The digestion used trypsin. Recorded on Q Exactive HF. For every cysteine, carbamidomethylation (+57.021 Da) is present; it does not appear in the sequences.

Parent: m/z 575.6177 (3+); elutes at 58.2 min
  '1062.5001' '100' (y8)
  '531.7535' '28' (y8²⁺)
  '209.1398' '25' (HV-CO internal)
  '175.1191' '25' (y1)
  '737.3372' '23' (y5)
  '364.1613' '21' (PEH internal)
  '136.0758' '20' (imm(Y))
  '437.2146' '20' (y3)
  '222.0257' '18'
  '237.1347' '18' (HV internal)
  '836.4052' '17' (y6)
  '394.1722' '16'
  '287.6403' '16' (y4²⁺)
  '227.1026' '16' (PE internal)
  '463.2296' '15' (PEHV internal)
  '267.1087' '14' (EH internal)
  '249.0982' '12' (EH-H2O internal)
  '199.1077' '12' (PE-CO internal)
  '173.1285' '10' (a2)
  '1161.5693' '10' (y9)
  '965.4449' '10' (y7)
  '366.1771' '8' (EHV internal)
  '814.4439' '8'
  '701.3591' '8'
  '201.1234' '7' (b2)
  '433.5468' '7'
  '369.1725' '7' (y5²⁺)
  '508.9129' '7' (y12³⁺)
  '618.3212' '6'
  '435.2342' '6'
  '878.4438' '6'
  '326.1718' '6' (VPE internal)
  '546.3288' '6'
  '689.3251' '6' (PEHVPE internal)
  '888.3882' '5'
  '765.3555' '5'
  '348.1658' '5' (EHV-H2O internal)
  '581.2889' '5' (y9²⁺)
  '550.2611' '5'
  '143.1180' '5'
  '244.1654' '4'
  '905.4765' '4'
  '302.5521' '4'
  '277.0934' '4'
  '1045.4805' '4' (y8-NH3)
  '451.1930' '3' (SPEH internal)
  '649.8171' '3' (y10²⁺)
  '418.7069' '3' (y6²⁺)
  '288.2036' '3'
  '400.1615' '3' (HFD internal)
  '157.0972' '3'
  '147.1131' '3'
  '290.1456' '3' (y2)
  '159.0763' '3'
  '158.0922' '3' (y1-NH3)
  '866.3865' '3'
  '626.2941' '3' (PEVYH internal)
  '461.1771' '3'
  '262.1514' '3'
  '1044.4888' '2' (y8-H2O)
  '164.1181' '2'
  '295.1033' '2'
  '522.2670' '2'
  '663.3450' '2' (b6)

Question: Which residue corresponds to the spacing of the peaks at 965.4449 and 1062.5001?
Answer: Observed difference: 97.0552. Matching residue: proline (P). Residue mass: 97.0528.

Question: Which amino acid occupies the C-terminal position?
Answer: Arginine, R.

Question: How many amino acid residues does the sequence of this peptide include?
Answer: 14 residues long.

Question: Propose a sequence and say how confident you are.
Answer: LSPEHVPEVYHFDR
Match probability: 99%